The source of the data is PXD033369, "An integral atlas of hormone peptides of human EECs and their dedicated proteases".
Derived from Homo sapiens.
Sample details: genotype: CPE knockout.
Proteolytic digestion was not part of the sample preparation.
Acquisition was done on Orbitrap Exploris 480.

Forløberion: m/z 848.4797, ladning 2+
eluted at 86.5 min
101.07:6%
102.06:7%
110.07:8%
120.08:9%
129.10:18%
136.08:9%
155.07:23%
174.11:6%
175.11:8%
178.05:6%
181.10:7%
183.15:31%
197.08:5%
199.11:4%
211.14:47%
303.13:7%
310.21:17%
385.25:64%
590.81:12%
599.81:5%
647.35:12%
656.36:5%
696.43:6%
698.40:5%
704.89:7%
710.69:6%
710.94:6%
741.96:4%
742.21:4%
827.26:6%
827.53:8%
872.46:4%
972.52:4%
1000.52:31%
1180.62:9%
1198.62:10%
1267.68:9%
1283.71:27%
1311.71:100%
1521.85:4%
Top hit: LRWELSSQPTIPIVG (0.99)
Mods: none
Molecular formula: C78H126N20O22
Monoisotopic mass: 1694.9356 Da
Error: +5.5 ppm
Bond coverage: 7 of 14
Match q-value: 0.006
Protein: HLA class I histocompatibility antigen, A alpha chain (HLA-A, P04439)
Location: 296-310
Observed mass: 1694.945 Da
Annotated peaks: y2 +VG (175.11); y4 +PI (385.25); y7 +PTI (696.43); b5 (698.40); b7 +SS (872.46); b8 +Q (1000.52); b10 +PT (1198.62); b10++ (599.81); b11 +I (1311.71); b11++ (656.36); b12++ +P (704.89); b13 +I (1521.85); b10-H2O (1180.62); b10-H2O++ (590.81); b11-H2O++ (647.35); a11 (1283.71); internal PT-H2O (181.10); internal IP-CO (183.15); internal PT (199.11); internal IP (211.14); internal PIV (310.21); Imm-Q (101.07); Imm-E (102.06)